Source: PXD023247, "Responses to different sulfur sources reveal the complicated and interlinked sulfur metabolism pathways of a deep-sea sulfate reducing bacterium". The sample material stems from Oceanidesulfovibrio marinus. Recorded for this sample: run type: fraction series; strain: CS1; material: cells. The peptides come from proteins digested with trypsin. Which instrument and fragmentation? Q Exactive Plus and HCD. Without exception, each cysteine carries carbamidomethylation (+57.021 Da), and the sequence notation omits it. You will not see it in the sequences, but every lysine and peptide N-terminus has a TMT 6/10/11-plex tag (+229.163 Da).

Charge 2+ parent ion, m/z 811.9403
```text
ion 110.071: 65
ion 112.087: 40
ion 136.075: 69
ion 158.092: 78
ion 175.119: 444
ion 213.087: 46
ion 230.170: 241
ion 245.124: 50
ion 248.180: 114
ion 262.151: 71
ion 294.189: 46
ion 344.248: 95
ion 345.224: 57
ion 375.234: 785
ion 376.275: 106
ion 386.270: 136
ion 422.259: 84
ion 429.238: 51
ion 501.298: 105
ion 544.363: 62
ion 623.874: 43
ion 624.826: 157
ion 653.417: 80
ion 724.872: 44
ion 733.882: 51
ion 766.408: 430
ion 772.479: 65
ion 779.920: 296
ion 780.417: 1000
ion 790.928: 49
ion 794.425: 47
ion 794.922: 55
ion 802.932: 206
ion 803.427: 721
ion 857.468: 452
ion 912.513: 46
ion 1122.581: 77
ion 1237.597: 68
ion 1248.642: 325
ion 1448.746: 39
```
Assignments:
  112.09 Imm-R-NH3
  136.08 Imm-Y
  158.09 y1-NH3
  175.12 y1
  230.17 cleaved tag
  245.12 y2-NH3
  262.15 y2
  375.23 y3
  386.27 b1
  429.24 b5(2+)
  501.30 b2
  624.83 b8(2+)
  766.41 y6
  802.93 p-H2O(2+)
  803.43 p-NH3(2+)
  857.47 b5
  1122.58 y9
  1237.60 y10
  1248.64 b8
  1448.75 b10
Peptide candidates: {"RDIQDYLDISR": "99%"}
Modifications: only the fixed ones; Formula: C67[13C]4H116N19[15N]O23; Calculated monoisotopic mass: 1621.8627 Da; Matched intensity: 65%; Cleavages seen: 6 of 10; Stretches of unproven order: I3-D5, Y6-D8